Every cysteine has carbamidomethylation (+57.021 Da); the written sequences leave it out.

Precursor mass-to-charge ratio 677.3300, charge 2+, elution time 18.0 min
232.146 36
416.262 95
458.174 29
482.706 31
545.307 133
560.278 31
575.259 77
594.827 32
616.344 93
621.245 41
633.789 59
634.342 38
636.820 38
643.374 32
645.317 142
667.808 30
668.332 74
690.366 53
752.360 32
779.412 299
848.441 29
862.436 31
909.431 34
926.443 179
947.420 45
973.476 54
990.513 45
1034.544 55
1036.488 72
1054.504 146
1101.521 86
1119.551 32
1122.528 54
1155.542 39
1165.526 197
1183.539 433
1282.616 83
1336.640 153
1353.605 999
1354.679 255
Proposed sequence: AVEQM[Oxidation]YAELAGR
P(correct): 0.99
Alternative assignments: none
Chemical formula: C57H92N16O20S
Explained intensity: 46%
Measured neutral mass: 1352.645 Da
Annotation: {"1183.539": "y10", "779.412": "y7", "1165.526": "y10-H2O", "926.443": "y8", "1054.504": "y9", "545.307": "y5", "416.262": "y4", "616.344": "y6", "1282.616": "y11", "575.259": "b5", "668.332": "precursor-H2O 2+", "1036.488": "y9-H2O", "1122.528": "b10", "232.146": "y2", "909.431": "y8-NH3", "1119.551": "y10-CH4SO"}

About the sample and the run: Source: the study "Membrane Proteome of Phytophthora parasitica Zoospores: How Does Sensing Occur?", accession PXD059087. The sample was obtained from Phytophthora nicotianae. Recorded for this sample: material: zoospore flagella membrane fraction; time: zoospore stage; medium: V8 liquid medium, then 2% water agar for 7 days, zoospores released in water; extract: membrane-enriched (Mem-PER), SDS-PAGE gel band in-gel tryptic digest. The proteins were cleaved with trypsin. For these measurements the instrument was timsTOF Pro.